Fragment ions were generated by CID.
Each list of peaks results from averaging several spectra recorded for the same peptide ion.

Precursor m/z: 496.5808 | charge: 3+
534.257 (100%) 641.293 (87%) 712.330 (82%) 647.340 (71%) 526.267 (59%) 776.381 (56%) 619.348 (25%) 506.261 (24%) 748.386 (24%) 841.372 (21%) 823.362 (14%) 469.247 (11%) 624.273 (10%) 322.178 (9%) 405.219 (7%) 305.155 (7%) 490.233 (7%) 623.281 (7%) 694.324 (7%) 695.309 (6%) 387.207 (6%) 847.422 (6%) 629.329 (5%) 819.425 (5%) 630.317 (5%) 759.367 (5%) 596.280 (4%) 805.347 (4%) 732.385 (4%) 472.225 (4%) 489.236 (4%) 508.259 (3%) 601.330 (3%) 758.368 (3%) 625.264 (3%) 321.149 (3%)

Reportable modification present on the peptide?
Yes. To be listed: deamidation on N8.

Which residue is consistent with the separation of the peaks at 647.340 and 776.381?
The separation is 129.041, consistent with glutamate (E) at residue mass 129.043.

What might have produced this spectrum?
1) RFTELEAN(deam)GFFR, very high

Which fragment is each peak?
  534.26 b4
  641.29 y5
  712.33 y6
  647.34 b5
  526.27 y4
  776.38 b6
  619.35 a5
  506.26 a4
  748.39 a6
  841.37 y7
  823.36 y7-H2O
  469.25 y3
  624.27 y5-NH3
  322.18 y2
  405.22 b3
  305.16 y2-NH3
  695.31 y6-NH3
  387.21 b3-H2O
  847.42 b7
  629.33 b5-H2O
  819.43 a7
  630.32 b5-NH3
  508.26 y4-H2O
  758.37 b6-H2O
  321.15 y5(2+)

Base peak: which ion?
m/z 534.257 is labelled b4, which refers to the first 4 residues (RFTE), charge 1+.

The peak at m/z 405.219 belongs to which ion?
The peak at m/z 405.219 is the ion b3, which here means the first 3 residues (RFT), charge 1+.

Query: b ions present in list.
b3, b4, b5, b6 and b7.